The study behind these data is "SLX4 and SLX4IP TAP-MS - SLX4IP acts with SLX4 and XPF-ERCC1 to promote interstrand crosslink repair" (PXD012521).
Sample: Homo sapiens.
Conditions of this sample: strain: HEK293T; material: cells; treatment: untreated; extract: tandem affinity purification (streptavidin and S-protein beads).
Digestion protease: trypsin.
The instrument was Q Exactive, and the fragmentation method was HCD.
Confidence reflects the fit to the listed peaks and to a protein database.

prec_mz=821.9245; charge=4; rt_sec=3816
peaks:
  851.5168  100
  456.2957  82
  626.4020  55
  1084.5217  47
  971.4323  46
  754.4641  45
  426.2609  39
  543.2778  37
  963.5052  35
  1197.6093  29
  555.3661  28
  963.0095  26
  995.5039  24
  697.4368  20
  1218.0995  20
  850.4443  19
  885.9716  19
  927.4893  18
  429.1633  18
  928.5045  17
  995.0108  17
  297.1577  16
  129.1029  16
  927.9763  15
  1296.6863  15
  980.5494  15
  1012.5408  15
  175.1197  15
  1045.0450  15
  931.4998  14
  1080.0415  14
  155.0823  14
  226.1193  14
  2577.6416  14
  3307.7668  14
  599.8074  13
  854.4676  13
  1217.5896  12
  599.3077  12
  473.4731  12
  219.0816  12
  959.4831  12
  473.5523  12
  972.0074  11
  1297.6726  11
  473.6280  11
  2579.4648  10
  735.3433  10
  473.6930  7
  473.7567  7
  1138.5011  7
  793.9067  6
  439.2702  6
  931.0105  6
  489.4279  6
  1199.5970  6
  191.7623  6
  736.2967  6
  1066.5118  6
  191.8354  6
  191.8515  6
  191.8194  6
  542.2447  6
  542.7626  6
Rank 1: KVDEAPSEDLLVAM(+15.99)ALSRSEM(+15.99)EPGAAVPALR [0.99]
Modified residues: oxidation on M14 and oxidation on M21
Formula: C139H234N38O49S2
Precursor mass error: +7.9 ppm
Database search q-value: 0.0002
Order taken from the database: K1-A5, P6-D9, S17-M21, P28-L30
Fragment ions: 851.5168 -> y9 | 456.2957 -> y4 | 626.4020 -> y6 | 1084.5217 -> b10 | 971.4323 -> b9 | 754.4641 -> y8 | 426.2609 -> y9++ | 543.2778 -> b5 | 963.5052 -> b18-NH3++ isotope | 1197.6093 -> b11 | 555.3661 -> y5 | 963.0095 -> b18-NH3++ | 995.5039 -> y19++ isotope | 697.4368 -> y7 | 1218.0995 -> b22++ isotope | 850.4443 -> y16++ | 885.9716 -> y17++ | 927.4893 -> y18-CH4SO++ | 429.1633 -> int(PSED) | 995.0108 -> y19++ | 297.1577 -> int(PGAA) | 1296.6863 -> b12 | 980.5494 -> y10 | 175.1197 -> y1 | 155.0823 -> int(PG) | 226.1193 -> int(PGA) | 599.8074 -> b11++ isotope | 1217.5896 -> b22++ | 599.3077 -> b11++ | 219.0816 -> int(AM(+15.99)) | 959.4831 -> y18++ | 793.9067 -> y15++ | 439.2702 -> y4-NH3 | 1066.5118 -> b10-H2O | 542.2447 -> int(PSEDL) | 542.7626 -> b10++